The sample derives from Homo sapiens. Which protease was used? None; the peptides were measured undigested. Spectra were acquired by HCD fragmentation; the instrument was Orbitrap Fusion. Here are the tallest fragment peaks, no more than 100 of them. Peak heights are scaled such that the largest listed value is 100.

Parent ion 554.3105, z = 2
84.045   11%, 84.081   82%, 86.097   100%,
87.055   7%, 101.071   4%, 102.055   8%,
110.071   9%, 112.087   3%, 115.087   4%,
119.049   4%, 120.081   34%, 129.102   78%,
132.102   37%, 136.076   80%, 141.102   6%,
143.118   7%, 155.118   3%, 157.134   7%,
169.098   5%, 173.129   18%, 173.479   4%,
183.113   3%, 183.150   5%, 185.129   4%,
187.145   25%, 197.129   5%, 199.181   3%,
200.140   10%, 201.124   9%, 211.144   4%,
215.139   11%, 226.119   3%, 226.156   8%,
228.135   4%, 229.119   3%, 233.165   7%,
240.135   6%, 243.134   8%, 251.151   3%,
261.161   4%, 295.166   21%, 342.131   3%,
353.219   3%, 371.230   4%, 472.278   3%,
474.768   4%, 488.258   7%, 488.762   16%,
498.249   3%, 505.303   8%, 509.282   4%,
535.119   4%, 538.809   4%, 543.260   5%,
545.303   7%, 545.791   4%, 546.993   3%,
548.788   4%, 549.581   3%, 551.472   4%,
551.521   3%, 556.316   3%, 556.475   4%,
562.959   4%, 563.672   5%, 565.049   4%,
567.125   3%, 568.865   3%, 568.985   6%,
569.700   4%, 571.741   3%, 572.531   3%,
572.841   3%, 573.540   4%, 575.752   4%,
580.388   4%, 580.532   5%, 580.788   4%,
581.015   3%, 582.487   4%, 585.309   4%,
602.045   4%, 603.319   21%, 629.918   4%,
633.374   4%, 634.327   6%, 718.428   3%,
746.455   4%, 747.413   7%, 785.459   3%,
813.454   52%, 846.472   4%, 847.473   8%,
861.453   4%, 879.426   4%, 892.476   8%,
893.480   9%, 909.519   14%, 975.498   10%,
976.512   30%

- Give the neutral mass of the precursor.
  First m/z − 1.00728, then × 2: 1106.606 Da.

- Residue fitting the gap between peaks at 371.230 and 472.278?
  Difference 101.048, in line with threonine (T) (residue mass 101.048).

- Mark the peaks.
  y_1 +L at 132.102; y_2 +Y at 295.166; y_4 +PL at 505.303; b_3 +KLE at 371.230; b_4 +T at 472.278; b_5 +M at 603.319; b_7 +PL at 813.454; b_8 +Y at 976.512; b_8(2+) at 488.762; b_3-18 at 353.219; b_5-18 at 585.309; a_7 at 785.459; prec-18(2+) at 545.303; imm(E-18) at 84.045; imm(K-17) at 84.081; imm(L/I) at 86.097; imm(E) at 102.055; imm(Y) at 136.076

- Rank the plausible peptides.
  KLETMPLYL
Match confidence: confident, 98%

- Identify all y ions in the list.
  y1, y2 and y4.

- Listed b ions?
  b3, b4, b5, b7 and b8.